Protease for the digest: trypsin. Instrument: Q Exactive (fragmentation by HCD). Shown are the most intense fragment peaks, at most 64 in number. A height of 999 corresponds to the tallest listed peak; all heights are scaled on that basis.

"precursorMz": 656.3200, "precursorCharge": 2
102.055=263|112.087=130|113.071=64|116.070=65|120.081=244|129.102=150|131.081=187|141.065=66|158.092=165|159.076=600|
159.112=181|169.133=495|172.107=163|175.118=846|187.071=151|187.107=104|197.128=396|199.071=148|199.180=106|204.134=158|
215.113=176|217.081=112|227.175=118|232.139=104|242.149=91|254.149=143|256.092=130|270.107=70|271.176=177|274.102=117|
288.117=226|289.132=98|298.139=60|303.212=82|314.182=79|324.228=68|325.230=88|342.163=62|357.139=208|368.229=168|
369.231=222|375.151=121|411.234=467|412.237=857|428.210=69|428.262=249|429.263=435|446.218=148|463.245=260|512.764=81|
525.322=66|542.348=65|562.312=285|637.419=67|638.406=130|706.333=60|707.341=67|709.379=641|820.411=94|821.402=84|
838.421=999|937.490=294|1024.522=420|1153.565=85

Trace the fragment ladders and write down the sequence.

Charge 2+ and m/z 656.3200 put the neutral mass of the precursor at 1310.625 Da.

y series from the C-terminal end, starting value H2O + H+ (19.018):
y1 175.118: +156.100 = R
y2 303.212: +128.094 = K
y3 463.245: +160.033 = C(+57.02)
y4 562.312: +99.067 = V
y5 709.379: +147.067 = F
y6 838.421: +129.042 = E
y7 937.490: +99.069 = V
y8 1024.522: +87.032 = S
y9 1153.565: +129.043 = E
Interval from the last y ion to the full peptide (MH+): 158.07 = a mass that would fit A + S, or G + T

b ions in order from the N-terminus, measured from a proton (1.007):
b2 159.076: +158.069 = a mass that would fit A + S, or G + T
b3 288.117: +129.041 = E
b4 375.151: +87.034 = S

Putting the steps together: [158.069]ESVEFVC[Carbamidomethyl]KR. This is not a full sequence.

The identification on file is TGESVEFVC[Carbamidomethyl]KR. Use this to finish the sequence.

TG accounts for the 158.069 gap (calc. 158.069).
Peptide mass: 1310.629 Da (calculated).

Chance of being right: 99%
Peak annotations:
- 102.055: imm. E
- 112.087: imm. R-NH3
- 120.081: imm. F
- 131.081: a2
- 141.065: b2-H2O
- 158.092: y1-NH3
- 159.076: b2
- 159.112: int. SV-CO
- 175.118: y1
- 187.071: int. GE
- 187.107: int. SV
- 199.071: int. ES-H2O
- 217.081: int. ES
- 256.092: int. GES-H2O
- 270.107: b3-H2O
- 274.102: int. GES
- 288.117: b3
- 289.132: int. C[Carbamidomethyl]K
- 303.212: y2
- 357.139: b4-H2O
- 375.151: b4
- 446.218: y3-NH3
- 463.245: y3
- 512.764: y8++
- 562.312: y4
- 709.379: y5
- 820.411: y6-H2O
- 821.402: y6-NH3
- 838.421: y6
- 937.490: y7
- 1024.522: y8
- 1153.565: y9